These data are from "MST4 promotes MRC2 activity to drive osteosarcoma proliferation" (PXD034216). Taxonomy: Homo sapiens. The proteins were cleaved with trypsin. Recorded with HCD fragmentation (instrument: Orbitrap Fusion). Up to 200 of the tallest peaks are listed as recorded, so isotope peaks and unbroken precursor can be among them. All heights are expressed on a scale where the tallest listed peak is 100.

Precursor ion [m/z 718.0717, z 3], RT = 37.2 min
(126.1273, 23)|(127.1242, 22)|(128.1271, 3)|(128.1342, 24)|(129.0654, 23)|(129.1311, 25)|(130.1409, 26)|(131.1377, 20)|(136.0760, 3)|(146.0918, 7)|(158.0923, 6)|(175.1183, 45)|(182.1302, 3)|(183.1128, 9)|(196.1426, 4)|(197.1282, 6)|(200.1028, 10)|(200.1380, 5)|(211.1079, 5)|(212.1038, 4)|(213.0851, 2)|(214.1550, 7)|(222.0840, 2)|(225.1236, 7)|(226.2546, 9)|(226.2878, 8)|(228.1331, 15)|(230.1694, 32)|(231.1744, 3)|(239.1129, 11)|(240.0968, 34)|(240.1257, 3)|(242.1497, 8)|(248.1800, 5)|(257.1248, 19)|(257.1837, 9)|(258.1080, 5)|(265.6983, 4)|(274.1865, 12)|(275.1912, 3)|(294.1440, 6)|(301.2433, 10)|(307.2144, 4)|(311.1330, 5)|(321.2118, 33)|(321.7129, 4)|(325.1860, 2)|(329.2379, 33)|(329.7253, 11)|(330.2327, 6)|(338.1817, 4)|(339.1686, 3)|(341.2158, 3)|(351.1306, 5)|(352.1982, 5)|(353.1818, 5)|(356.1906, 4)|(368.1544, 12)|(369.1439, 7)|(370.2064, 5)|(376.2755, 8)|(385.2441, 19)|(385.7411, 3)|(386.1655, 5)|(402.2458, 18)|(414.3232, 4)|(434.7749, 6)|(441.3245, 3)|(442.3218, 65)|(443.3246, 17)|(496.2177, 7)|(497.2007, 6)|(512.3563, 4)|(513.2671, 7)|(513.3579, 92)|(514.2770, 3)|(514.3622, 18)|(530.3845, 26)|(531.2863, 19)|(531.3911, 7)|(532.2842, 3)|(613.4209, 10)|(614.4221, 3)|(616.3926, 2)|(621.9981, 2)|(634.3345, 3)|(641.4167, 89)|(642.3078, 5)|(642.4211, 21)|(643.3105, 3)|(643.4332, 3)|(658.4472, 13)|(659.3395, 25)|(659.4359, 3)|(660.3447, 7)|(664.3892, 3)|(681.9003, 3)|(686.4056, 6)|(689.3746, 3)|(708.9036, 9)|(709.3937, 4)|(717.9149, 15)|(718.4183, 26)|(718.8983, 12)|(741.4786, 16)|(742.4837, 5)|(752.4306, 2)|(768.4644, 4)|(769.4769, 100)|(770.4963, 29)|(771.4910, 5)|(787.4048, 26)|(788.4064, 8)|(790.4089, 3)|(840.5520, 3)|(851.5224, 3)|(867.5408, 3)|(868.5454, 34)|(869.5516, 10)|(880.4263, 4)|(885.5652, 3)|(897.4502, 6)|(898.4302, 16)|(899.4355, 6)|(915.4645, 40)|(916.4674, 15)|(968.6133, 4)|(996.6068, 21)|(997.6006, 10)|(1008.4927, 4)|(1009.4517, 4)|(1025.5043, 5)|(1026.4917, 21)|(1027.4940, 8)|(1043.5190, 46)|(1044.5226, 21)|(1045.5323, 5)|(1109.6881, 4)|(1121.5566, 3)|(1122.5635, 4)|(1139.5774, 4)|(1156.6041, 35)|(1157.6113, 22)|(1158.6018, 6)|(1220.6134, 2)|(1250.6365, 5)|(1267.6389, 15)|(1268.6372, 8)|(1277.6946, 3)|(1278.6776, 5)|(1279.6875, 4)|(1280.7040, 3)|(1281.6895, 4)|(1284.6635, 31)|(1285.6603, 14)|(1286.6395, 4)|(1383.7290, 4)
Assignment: (+229.16)-VIAQQVQLQQQQEQVR
Match confidence: 99%
Next best: n/a
Chemical formula: C89[13C]4H159N28[15N]O29
Mass error: -1.4 ppm
Share of listed intensity explained: 71%
Assigned peaks: reporter at 126.1273 | reporter at 127.1242 | reporter at 128.1271 | reporter at 128.1342 | reporter at 129.1311 | reporter at 130.1409 | reporter at 131.1377 | y1-17 at 158.0923 | y1 at 175.1183 | internal AQ at 200.1028 | internal QV-28 at 200.1380 | internal QL-28 at 214.1550 | internal QV at 228.1331 | tag ion at 230.1694 | tag ion+i at 231.1744 | internal QE-18 at 240.0968 | internal QL at 242.1497 | internal QQ at 257.1248 | internal QE at 258.1080 | y2 at 274.1865 | y2+i at 275.1912 | a1 at 301.2433 | b1 at 329.2379 | internal VQL at 341.2158 | internal QQV at 356.1906 | internal QQE-18 at 368.1544 | internal QLQ at 370.2064 | internal QQE at 386.1655 | y3 at 402.2458 | a2 at 414.3232 | b2 at 442.3218 | b2+i at 443.3246 | b3 at 513.3579 | b3+i at 514.3622 | y4 at 531.2863 | a4 at 613.4209 | a4+i at 614.4221 | b4 at 641.4167 | b4+i at 642.4211 | y5 at 659.3395 | y5+i at 660.3447 | a5 at 741.4786 | a5+i at 742.4837 | b5 at 769.4769 | y6 at 787.4048 | y6+i at 788.4064 | a6 at 840.5520 | b6-17 at 851.5224 | b6 at 868.5454 | b6+i at 869.5516 | y7-18 at 897.4502 | y7-17 at 898.4302 | y7-17+i at 899.4355 | y7 at 915.4645 | y7+i at 916.4674 | a7 at 968.6133 | b7 at 996.6068 | y8-18 at 1025.5043 | y8-17 at 1026.4917 | y8-17+i at 1027.4940 | y8 at 1043.5190 | y8+i at 1044.5226 | y8+2i at 1045.5323 | b8 at 1109.6881 | y9-17 at 1139.5774 | y9 at 1156.6041 | y9+i at 1157.6113 | y10-17 at 1267.6389 | y10-17+i at 1268.6372 | y10 at 1284.6635 | y10+i at 1285.6603 | y11 at 1383.7290